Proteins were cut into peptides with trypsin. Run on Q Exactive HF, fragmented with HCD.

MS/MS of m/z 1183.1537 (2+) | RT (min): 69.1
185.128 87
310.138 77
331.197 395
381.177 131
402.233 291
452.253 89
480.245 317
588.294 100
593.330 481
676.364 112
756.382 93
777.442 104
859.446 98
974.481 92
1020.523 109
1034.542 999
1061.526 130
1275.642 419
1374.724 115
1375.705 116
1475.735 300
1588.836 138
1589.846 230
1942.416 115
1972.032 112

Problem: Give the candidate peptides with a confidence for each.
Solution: {"IALPPDAVLTVTLSDASLADAPSK": "99%"}

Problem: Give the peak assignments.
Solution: 185.128 = b2; 310.138 = internal-PPD; 331.197 = y3; 381.177 = internal-PPDA; 402.233 = y4; 480.245 = internal-PPDAV; 588.294 = y6; 593.330 = internal-PPDAVL; 777.442 = b8; 859.446 = y9; 974.481 = y10; 1034.542 = y21 2+; 1061.526 = y11; 1275.642 = y13; 1374.724 = y14; 1475.735 = y15; 1588.836 = y16; 1589.846 = y16 M+1

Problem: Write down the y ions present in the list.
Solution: y3, y4, y6, y9, y10, y11, y13, y14, y15, y16 and y21.

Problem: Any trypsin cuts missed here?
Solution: Zero.

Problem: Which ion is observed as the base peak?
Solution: m/z 1034.542 is assigned as y21 2+, that is, the last 21 residues (PPDAVLTVTLSDASLADAPSK), charge 2+.